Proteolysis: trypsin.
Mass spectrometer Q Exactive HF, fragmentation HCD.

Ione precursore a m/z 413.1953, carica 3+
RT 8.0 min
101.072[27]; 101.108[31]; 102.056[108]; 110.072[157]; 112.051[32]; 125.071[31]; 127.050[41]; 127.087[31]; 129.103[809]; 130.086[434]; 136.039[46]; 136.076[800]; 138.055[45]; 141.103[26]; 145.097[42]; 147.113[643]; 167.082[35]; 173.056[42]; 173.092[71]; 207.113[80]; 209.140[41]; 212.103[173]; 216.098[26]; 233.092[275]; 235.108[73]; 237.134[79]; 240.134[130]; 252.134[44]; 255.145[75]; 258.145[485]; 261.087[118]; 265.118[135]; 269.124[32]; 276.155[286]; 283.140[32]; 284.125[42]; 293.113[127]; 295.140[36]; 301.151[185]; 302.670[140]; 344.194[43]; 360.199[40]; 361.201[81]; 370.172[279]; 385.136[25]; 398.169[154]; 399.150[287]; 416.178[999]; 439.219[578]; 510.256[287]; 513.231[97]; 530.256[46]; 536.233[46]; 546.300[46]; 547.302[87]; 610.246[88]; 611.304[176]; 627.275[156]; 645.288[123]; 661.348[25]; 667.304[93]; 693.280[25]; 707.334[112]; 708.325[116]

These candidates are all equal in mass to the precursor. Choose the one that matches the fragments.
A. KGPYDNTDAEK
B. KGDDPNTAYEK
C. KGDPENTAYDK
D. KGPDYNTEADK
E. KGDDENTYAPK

Candidate B, KGDDPNTAYEK.

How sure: confident
What each peak is: 147.11 [y1] | 276.16 [y2] | 439.22 [y3] | 510.26 [y4] | 611.30 [y5] | 301.15 [b3] | 416.18 [b4] | 513.23 [b5] | 627.28 [b6] | 129.10 [y1-H2O] | 130.09 [y1-NH3] | 258.15 [y2-H2O] | 707.33 [y6-H2O] | 708.33 [y6-NH3] | 283.14 [b3-H2O] | 284.13 [b3-NH3] | 398.17 [b4-H2O] | 399.15 [b4-NH3] | 610.25 [b6-NH3] | 101.11 [a1] | 145.10 [TA-CO internal] | 173.06 [GD internal] | 173.09 [TA internal] | 207.11 [AY-CO internal] | 212.10 [PN internal] | 216.10 [NT internal] | 235.11 [AY internal] | 265.12 [YE-CO internal] | 293.11 [YE internal] | 385.14 [GDDP internal] | 102.06 [imm(E)] | 136.08 [imm(Y)]